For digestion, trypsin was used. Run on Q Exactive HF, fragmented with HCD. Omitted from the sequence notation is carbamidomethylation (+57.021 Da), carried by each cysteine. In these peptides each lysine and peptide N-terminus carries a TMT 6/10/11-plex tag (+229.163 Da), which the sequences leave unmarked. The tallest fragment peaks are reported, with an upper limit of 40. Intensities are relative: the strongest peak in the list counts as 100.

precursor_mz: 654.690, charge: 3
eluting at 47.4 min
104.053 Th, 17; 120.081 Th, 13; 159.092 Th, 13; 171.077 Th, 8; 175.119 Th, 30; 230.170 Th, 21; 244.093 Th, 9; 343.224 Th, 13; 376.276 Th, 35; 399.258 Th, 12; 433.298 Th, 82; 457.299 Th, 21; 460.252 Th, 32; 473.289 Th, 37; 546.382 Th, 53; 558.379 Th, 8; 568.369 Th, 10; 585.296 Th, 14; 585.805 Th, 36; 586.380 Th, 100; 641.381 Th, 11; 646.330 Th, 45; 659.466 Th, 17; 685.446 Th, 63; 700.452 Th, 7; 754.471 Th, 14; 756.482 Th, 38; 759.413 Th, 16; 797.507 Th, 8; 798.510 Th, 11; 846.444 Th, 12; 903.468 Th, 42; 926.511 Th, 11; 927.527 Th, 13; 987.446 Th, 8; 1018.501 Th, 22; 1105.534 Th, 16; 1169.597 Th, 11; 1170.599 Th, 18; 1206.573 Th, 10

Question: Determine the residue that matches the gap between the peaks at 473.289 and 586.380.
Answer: The residue matching the gap of 113.091 is leucine or isoleucine (L/I), residue mass 113.084.

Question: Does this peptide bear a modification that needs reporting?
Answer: No, there is none to report.

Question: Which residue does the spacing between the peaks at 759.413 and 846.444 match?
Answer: Gap 87.031: serine (S), residue mass 87.032.

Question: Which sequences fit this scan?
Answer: AATIVATSDGSLWGLDR (prob. 0.99)

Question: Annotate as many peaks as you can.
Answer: [(159.092, "imm W"), (175.119, "y_1+"), (230.170, "whole tag"), (460.252, "y_4+"), (473.289, "b_3+"), (558.379, "a_4+"), (568.369, "b_4-H2O+"), (586.380, "b_4+"), (646.330, "y_5+"), (685.446, "b_5+"), (756.482, "b_6+"), (759.413, "y_6+"), (846.444, "y_7+"), (903.468, "y_8+"), (1018.501, "y_9+"), (1105.534, "y_10+"), (1206.573, "y_11+")]
Apparently also in the isolation window: NLPSLGDNEMLIGK, 3+, precursor 653.71. Ions: y_1+ 376.276, y_2+ 433.298, b_2+ 457.299, y_3+ 546.382, b_4+ 641.381, y_4+ 659.466, b_5+ 754.471, b_7+ 926.511, b_9+ 1169.597